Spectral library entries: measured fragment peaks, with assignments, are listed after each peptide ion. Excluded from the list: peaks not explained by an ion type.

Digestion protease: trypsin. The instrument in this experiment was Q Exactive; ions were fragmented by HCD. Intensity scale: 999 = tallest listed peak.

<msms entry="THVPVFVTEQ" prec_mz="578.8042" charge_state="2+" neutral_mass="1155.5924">
<productMz>147.076 101.071 338.181 258.107 130.050 681.370 84.045 780.435 239.113 120.081 534.299 102.055 377.164 276.118 863.473 344.195 432.241 1010.512 443.266 881.480 673.349 992.504 441.247 359.154 544.310 129.066</productMz>
<h>999 584 514 447 370 305 267 237 214 203 165 134 132 113 108 102 102 82 66 63 56 55 34 33 28 27</h>
<assignment>"y1" "imm(Q)" "b3" "y2-H2O" "y1-NH3" "b6" "imm(E-H2O)" "b7" "b2" "imm(F)" "b5" "imm(E)" "y3" "y2" "b8-H2O" "int(PVF)" "b8-H2O^2" "b9" "int(VPVF)" "b8" "int(PVFVTE)" "b9-H2O" "b8^2" "y3-H2O" "int(PVFVT)" "y1-H2O"</assignment>
</msms>
Probability: 99%

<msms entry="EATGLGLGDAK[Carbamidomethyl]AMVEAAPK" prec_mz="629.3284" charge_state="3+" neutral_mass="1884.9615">
<productMz>707.868 244.164 622.816 341.144 536.792 816.423 173.091 843.445 792.921 764.409 679.358 201.086 143.118 183.076 745.386 511.249 284.122 315.202 386.239 226.154 171.112 1244.626 1072.572 515.282 454.229 1001.537 159.076 501.275 614.353 240.133 228.133 147.112 594.309 699.364 670.350 169.096 329.180 834.434 272.160</productMz>
<h>999 456 359 315 253 218 209 198 198 160 156 107 107 102 101 98 91 79 77 72 70 70 68 64 62 60 59 57 54 50 47 44 43 39 37 35 35 31 27</h>
<assignment>"y14^2" "y2" "y12^2" "b4-H2O" "y10^2" "y8" "a2" "y17^2" "y16^2" "y15^2" "y13^2" "b2" "int(GL-CO)" "b2-H2O" "y7" "b6-H2O" "b3-H2O" "y3" "y4" "y2-H2O" "int(GL)" "y12" "y10" "y5" "b5-H2O" "y9" "int(TG)" "y9^2" "y6" "int(AAP)" "int(GLG)" "y1" "y11^2" "b8" "y13-H2O^2" "int(AP)" "int(TGLG)" "y17-H2O^2" "int(TGL)"</assignment>
</msms>
Probability: 90%